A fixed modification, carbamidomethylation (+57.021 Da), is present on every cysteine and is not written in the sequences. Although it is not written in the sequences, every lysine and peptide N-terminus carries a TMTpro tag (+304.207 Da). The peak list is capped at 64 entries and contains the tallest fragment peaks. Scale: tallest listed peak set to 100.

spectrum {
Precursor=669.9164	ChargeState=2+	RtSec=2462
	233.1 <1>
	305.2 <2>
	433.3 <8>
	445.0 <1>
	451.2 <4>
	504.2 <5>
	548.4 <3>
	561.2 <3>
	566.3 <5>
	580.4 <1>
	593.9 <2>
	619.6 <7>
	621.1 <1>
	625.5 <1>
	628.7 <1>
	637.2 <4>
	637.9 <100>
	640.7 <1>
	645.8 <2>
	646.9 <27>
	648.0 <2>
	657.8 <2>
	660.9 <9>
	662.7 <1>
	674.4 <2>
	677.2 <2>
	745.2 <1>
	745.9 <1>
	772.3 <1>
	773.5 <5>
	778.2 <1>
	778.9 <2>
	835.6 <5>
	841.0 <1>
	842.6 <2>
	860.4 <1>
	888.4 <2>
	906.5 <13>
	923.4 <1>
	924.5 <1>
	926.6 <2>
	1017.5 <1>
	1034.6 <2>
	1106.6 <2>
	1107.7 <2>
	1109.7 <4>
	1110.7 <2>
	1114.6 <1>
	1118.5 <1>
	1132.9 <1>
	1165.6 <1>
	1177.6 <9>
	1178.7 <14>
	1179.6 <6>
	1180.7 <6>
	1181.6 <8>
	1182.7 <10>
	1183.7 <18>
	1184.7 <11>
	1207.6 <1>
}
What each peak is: 451.2: y1 | 566.3: y2 | 835.6: y5 | 906.5: y6 | 504.2: b2 | 561.2: b3 | 773.5: b5 | 548.4: y2-H2O | 660.9: precursor-H2O++
Call: QAGLVS[+27.9949]K (0.90)
Modifications: formylation on S6
Chemical formula: C47[13C]14H105N11[15N]4O17
Precursor error: +1.4 ppm
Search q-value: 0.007
From protein: Enoyl-CoA hydratase, mitochondrial (Echs1, Q8BH95)
Location: 205-211
Order taken from the database: L4-V5

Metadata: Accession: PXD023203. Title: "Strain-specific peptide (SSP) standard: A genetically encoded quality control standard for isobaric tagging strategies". This one is from Mus musculus. Sample details: material: liver; mixed channels: liver from 8 mouse strains (129S1/SvImJ, A/J, C57BL/6J, CAST/EiJ, NOD/ShiLtJ, NZO/HlLtJ, PWK/PhJ, WSB/EiJ). The sample was digested using trypsin. MS instrument: Orbitrap Eclipse | fragmentation: CID. Expect fragment mass errors of up to 0.5 m/z.